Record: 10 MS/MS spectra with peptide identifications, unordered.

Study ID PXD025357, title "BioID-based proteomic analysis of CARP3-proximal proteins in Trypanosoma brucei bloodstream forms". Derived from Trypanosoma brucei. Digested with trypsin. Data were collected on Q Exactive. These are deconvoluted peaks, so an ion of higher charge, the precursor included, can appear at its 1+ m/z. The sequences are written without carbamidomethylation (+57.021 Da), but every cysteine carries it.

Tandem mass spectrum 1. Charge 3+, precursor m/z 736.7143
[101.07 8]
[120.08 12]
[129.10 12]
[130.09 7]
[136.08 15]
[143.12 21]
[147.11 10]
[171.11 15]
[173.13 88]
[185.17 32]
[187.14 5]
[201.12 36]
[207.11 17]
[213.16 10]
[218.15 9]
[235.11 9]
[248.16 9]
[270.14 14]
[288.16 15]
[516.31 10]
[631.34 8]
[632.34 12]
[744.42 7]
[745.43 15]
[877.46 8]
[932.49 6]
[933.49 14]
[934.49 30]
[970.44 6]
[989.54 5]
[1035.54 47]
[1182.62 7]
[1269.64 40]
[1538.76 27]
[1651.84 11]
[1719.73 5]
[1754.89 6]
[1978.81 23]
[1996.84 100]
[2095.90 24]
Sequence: GLVDATLGGSNSFHNLYTLTK, probability 90%
Observed mass: 2207.121 Da | Order taken from the database: G1-L2, V3-T6, G8-F13, H14-L19
Marked peaks:
y14+	1538.76
a2+	143.12
b2+	171.11
Imm-Y	136.08
Imm-F	120.08
y1-H2O+	129.10
y15+	1651.84
y1+	147.11
y2+	248.16
y1-NH3+	130.09
y8+	989.54

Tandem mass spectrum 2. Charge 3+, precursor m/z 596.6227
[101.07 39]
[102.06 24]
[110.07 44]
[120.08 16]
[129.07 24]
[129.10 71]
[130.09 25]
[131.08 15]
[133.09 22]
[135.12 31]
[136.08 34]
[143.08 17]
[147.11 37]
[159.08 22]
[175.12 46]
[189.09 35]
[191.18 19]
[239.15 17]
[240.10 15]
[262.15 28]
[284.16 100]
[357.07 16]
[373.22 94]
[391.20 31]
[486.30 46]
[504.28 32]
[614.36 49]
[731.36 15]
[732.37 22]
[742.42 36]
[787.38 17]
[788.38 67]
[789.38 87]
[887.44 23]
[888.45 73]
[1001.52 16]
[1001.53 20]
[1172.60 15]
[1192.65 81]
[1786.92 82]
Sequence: GADGTTEGATGQQQLPTR, probability 90%
Observed mass: 1786.846 Da | Order taken from the database: G1-A2, D3-Q12, P16-T17
Marked peaks:
y3+	373.22
y5+	614.36
y1+	175.12
y4+	486.30
a2+	101.07
y6+	742.42
Imm-E	102.06
b2+	129.07

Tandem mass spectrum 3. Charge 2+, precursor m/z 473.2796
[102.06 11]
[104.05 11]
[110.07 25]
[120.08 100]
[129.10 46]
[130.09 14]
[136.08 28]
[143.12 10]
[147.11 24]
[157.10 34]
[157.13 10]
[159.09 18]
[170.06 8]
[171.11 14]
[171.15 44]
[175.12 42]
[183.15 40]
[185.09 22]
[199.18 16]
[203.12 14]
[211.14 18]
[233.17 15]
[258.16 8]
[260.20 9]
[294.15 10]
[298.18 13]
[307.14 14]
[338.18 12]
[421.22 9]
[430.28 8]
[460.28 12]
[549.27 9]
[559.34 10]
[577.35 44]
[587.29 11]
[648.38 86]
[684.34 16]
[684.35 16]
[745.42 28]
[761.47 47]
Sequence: SPLAFVGVR, probability 99%
Observed mass: 944.545 Da | Order taken from the database: S1-P2, V6-V8
Marked peaks:
Imm-F	120.08
y6+	648.38
y7+	761.47
y5+	577.35
y1+	175.12
int(PL-CO)	183.15
a2+	157.10
b2+	185.09
int(PL)	211.14
b3+	298.18
y4+	430.28

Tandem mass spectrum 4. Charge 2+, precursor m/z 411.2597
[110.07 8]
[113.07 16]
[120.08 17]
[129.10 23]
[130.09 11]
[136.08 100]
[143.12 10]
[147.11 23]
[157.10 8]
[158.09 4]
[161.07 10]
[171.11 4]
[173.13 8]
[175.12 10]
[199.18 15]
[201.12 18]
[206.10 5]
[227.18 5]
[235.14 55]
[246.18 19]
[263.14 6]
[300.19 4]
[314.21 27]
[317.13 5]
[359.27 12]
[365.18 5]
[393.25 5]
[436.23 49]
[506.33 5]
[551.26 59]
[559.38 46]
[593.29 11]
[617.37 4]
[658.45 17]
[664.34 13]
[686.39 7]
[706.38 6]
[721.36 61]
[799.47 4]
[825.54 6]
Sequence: YVSILVK, probability 98%
Observed mass: 820.505 Da | Order taken from the database: S3-I4
Marked peaks:
Imm-Y	136.08
a2+	235.14
y5+	559.38
int(SIL)	314.21
y1-H2O+	129.10
y1+	147.11
y2+	246.18
y6+	658.45
y3+	359.27
y1-NH3+	130.09
b2+	263.14
int(VSI)	300.19

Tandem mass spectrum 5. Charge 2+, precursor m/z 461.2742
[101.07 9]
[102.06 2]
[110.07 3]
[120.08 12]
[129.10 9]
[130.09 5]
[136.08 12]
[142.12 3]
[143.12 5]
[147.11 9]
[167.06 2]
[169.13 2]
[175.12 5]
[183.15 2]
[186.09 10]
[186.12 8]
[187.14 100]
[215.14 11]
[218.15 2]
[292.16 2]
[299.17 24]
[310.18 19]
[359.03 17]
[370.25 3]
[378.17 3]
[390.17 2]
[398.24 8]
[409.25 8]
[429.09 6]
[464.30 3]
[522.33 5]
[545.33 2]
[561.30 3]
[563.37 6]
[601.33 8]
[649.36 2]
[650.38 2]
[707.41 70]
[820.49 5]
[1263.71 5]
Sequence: TLGQLVYK, probability 99%
Observed mass: 920.534 Da | Order taken from the database: none
Marked peaks:
a2+	187.14
y6+	707.41
int(LGQ)	299.17
y2+	310.18
Imm-Y	136.08
b2+	215.14
int(GQ)	186.09
y1-H2O+	129.10
y1+	147.11
Imm-Q	101.07
int(GQLV)	398.24
y3+	409.25
y7+	820.49
y1-NH3+	130.09
y4+	522.33
y2-H2O+	292.16
y5+	650.38

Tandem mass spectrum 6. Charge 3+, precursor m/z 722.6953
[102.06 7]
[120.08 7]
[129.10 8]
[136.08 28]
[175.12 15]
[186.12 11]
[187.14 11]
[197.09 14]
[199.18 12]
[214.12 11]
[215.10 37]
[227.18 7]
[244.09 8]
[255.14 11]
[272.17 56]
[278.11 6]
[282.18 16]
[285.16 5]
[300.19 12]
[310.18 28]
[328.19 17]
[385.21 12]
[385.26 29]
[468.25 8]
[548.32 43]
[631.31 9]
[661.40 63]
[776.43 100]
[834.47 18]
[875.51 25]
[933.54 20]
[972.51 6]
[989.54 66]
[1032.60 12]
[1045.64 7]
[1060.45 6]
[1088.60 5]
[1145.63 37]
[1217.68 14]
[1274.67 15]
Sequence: [Acetyl]-ATIGTYNEEGVNVDLYIPR, probability 99%
Observed mass: 2165.064 Da | Order taken from the database: A1-T2, T5-E8, G10-V11
Marked peaks:
y6+	776.43
y8+	989.54
y5+	661.40
y2+	272.17
y4+	548.32
y10+	1145.63
b2+	215.10
y3+	385.26
b3-H2O+	310.18
Imm-Y	136.08
y7+	875.51
b3+	328.19
y11+	1274.67
y1+	175.12
b2-H2O+	197.09
a3+	300.19
b4+	385.21
int(VN-CO)	186.12
int(VN)	214.12
y2-NH3+	255.14
b6-H2O+	631.31
b5-H2O+	468.25
int(NE)	244.09
Imm-E	102.06
y8-NH3+	972.51
int(YN)	278.11

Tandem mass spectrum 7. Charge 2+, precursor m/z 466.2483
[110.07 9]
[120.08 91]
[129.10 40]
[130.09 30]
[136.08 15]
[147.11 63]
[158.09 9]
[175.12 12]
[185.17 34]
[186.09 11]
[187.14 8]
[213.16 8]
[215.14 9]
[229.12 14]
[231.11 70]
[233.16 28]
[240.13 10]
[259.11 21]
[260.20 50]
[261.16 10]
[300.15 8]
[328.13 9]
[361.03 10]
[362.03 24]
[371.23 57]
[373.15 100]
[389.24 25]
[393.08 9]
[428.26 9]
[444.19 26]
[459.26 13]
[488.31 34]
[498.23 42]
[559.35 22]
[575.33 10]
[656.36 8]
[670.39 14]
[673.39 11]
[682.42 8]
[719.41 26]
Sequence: [Gln->pyro-Glu]-QFNAVEIK, probability 99%
Observed mass: 930.482 Da | Order taken from the database: Q1-F2
Marked peaks:
b3+	373.15
Imm-F	120.08
a2+	231.11
y1+	147.11
y3-H2O+	371.23
y2+	260.20
y1-H2O+	129.10
y4+	488.31
y1-NH3+	130.09
b4+	444.19
y3+	389.24
y5+	559.35
b2+	259.11
int(VE)	229.12
y6+	673.39
int(NA)	186.09
int(NA-CO)	158.09
y6-NH3+	656.36
int(AVE)	300.15

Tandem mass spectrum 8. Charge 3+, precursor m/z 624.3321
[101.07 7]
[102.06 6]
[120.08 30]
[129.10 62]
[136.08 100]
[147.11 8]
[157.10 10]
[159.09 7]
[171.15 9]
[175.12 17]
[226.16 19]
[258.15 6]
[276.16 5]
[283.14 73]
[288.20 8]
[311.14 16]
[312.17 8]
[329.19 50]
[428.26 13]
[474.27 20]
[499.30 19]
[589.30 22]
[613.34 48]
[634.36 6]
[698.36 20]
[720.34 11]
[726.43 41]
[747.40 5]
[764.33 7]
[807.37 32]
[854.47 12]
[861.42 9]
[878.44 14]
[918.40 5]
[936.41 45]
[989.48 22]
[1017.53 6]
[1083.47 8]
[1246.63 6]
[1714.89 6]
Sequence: GVPKPVEM[Oxidation]YQLNAVPGR, probability 99%
Observed mass: 1869.974 Da | Order taken from the database: G1-V2, P3-Q10, P15-G16
Marked peaks:
Imm-Y	136.08
a2+	129.10
y3+	329.19
y6+	613.34
y7+	726.43
int(PKPVEM[Oxidation])	698.36
y5+	499.30
a3+	226.16
y1+	175.12
y4+	428.26
b2+	157.10
y3-NH3+	312.17
Imm-Q	101.07
int(PVEM[Oxidation]YQ)	764.33
y15+	1714.89
Imm-E	102.06

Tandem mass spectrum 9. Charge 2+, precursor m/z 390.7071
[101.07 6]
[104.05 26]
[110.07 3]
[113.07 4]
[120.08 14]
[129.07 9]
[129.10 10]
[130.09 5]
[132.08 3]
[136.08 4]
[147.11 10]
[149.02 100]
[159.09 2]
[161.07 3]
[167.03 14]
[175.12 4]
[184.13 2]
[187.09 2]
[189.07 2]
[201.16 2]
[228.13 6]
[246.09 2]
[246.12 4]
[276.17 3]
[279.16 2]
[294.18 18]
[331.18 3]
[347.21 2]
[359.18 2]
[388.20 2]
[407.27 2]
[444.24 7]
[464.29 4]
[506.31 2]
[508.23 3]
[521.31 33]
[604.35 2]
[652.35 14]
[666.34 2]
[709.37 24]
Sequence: AGMGGLFK, probability 99%
Observed mass: 779.400 Da | Order taken from the database: none
Marked peaks:
y5+	521.31
Imm-M	104.05
y7+	709.37
y2+	294.18
Imm-F	120.08
y6+	652.35
y1+	147.11
y1-H2O+	129.10
b2+	129.07
a2+	101.07
int(GGL)	228.13
y1-NH3+	130.09
y4+	464.29
int(GM-CO)	161.07
y2-H2O+	276.17
int(GMG)	246.09
y3+	407.27
int(GM)	189.07
int(MGGL)	359.18

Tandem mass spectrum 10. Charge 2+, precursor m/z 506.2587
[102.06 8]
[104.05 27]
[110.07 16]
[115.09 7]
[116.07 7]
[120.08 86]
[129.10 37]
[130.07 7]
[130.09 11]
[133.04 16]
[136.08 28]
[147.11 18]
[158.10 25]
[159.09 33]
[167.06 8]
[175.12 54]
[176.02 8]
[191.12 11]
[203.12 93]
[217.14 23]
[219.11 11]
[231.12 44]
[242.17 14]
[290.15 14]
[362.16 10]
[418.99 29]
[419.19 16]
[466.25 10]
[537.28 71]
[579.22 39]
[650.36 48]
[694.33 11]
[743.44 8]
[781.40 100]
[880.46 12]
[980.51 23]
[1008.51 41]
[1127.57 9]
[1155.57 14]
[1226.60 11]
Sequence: MVMIGSFAR, probability 99%
Observed mass: 1010.503 Da | Order taken from the database: M1-V2, G5-A8
Marked peaks:
y7+	781.40
a2+	203.12
Imm-F	120.08
y5+	537.28
y1+	175.12
y6+	650.36
b2+	231.12
Imm-M	104.05
int(FA-CO)	191.12
int(FA)	219.11
b3+	362.16